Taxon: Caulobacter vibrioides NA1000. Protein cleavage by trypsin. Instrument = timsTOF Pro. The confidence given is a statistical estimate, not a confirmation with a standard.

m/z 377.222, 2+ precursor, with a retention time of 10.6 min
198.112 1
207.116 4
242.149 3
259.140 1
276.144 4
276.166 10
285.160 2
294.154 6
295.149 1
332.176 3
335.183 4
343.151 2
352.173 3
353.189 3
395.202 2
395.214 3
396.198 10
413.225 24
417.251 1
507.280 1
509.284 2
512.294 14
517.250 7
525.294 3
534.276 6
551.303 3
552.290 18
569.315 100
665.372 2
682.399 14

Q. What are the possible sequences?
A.
1. ALGVHTR, probability 99%

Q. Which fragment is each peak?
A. y5 = 569.315, y3 = 413.225, y5-NH3 = 552.290, y6 = 682.399, y4 = 512.294, y3-NH3 = 396.198, y2 = 276.166, internal-GVH = 294.154, y3-H2O = 395.214, y5-H2O = 551.303, b3 = 242.149, internal-GVHT = 395.202, y6-NH3 = 665.372, y5(2+) = 285.160, y2-NH3 = 259.140

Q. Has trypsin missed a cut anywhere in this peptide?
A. The peptide contains none.

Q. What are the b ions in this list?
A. b3.